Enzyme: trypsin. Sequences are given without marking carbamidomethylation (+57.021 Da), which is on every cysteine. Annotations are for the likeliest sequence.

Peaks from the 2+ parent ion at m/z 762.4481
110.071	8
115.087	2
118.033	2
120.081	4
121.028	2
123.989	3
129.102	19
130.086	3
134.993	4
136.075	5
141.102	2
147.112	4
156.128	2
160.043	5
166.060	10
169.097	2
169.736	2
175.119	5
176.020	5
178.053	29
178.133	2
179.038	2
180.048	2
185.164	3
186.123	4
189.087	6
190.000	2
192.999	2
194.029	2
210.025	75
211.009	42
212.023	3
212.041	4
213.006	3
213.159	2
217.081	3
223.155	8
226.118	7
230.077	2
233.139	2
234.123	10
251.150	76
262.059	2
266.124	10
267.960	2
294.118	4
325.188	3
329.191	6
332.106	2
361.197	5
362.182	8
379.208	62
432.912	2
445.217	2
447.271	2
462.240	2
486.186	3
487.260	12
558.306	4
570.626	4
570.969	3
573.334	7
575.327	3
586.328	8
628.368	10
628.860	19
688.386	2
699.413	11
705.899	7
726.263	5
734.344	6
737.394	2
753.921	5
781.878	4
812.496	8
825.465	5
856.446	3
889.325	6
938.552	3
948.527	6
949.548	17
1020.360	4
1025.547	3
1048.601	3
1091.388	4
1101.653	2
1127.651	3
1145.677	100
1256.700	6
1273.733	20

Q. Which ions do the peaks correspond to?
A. y1 175.119, y3 329.191, y5 487.260, y6 586.328, y7 699.413, y8 812.496, y9 949.548, y11 1145.677, y11++ 573.334, y12 1273.733, y13++ 705.899, b2 251.150, b3 379.208, b5 575.327, b7 825.465, b8 938.552, y11-H2O 1127.651, y12-NH3 1256.700, y12-H2O++ 628.368, y12-NH3++ 628.860, b2-H2O 233.139, b3-H2O 361.197, b3-NH3 362.182, b5-NH3 558.306, a2 223.155, precursor-NH3++ 753.921, internal LV-CO 185.164, internal LV 213.159, internal QP 226.118, internal HQ 266.124, internal QPV 325.188, internal PVHL 447.271, imm(H) 110.071

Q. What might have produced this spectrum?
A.
  LHQPVHLLVGTPGR [90%]

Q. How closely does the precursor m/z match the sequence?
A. Calc. m/z 762.4439, error +5.5 ppm.

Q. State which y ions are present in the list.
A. y1, y3, y5, y6, y7, y8, y9, y11, y12 and y13.